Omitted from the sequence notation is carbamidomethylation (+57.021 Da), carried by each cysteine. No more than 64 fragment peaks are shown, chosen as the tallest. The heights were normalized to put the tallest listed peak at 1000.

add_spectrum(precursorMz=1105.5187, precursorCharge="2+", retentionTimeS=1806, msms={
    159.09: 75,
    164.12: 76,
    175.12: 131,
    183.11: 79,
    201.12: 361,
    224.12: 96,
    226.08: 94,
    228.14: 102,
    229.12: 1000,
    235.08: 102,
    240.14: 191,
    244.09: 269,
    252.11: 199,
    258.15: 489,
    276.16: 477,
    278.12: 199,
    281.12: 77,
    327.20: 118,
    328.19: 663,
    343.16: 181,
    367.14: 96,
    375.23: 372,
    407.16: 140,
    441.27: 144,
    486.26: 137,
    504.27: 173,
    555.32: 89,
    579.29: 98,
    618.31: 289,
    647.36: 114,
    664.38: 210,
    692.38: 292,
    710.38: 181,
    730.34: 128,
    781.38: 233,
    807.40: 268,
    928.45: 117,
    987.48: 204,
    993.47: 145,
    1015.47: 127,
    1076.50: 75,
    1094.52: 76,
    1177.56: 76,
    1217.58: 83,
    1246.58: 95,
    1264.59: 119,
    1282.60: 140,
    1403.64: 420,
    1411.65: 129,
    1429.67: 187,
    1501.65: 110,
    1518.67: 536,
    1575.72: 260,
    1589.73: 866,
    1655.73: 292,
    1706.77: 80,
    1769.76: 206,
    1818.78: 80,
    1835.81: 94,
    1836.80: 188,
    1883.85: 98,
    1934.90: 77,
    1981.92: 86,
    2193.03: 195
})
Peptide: VEVLNHN[+0.9840]GETTSFYNEVEK
ID confidence: high
Mods: deamidation on N7; Theoretical neutral mass: 2209.0175 Da; Intensity explained: 79%; Bonds covered: 15 of 18; Observed mass: 2209.023 Da; Order not shown by the fragments: V1-E2, G8-E9, E18-K19
Labelled peaks:
  201.12 a2
  224.12 internal NH-CO
  226.08 internal NE-H2O
  228.14 internal LN
  229.12 b2
  244.09 internal NE
  252.11 internal NH
  258.15 y2-H2O
  276.16 y2
  278.12 internal YN
  327.20 internal VLN
  328.19 b3
  343.16 internal NEV
  367.14 internal NHN[+0.9840]
  375.23 y3
  407.16 internal YNE
  441.27 b4
  486.26 y4-H2O
  504.27 y4
  555.32 b5
  618.31 y5
  664.38 a6
  692.38 b6
  781.38 y6
  807.40 b7
  928.45 y7
  993.47 b9
  1015.47 y8
  1076.50 b10-H2O
  1094.52 b10
  1177.56 b11-H2O
  1217.58 y10
  1264.59 b12-H2O
  1282.60 b12
  1403.64 y12
  1411.65 b13-H2O
  1429.67 b13
  1501.65 y13-NH3
  1518.67 y13
  1575.72 b14-NH3
  1655.73 y14
  1706.77 b15
  1769.76 y15
  1818.78 b16-NH3
  1835.81 b16
  1836.80 b16 13C
  1934.90 b17
  1981.92 y17

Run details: The sample material stems from Plasmodium falciparum 3D7. Conditions of this sample: strain: 3D7; genotype: PfMed31 HA-tagged; treatment: bait: PfMed31-HA. Proteolysis: trypsin. The peptides were measured on Q Exactive.